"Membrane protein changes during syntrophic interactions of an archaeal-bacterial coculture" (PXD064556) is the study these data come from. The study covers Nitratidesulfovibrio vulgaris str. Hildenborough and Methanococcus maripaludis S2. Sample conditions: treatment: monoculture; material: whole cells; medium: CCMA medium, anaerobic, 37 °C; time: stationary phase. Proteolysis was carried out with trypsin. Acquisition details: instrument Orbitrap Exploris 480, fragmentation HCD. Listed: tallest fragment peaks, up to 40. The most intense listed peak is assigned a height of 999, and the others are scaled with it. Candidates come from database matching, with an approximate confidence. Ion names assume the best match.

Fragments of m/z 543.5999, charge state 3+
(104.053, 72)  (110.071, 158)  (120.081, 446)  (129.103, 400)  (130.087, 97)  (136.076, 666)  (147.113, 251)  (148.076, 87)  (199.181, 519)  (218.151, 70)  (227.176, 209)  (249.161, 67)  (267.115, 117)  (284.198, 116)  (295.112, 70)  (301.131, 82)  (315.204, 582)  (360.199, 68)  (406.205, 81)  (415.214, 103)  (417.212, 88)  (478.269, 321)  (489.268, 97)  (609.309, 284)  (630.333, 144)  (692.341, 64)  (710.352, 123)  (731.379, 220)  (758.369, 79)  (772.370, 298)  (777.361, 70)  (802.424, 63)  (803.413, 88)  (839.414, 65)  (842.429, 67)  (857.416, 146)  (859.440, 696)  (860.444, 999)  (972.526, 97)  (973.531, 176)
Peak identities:
y1+ 147.113
y2+ 218.151
y3+ 315.204
y4+ 478.269
y5+ 609.309
y6+ 772.370
b6+ 710.352
b7+ 857.416
y1-H2O+ 129.103
y1-NH3+ 130.087
b6-H2O+ 692.341
b7-H2O+ 839.414
int YM-CO 267.115
int YM 295.112
imm(M) 104.053
imm(H) 110.071
imm(F) 120.081
imm(Y) 136.076
What it could be:
1. KHEIDSFYMYPAK - 0.50
2. KHELDSFYMYPAK - 0.50
I/L variants: identical fragment masses.
Measured neutral mass: 1627.778 Da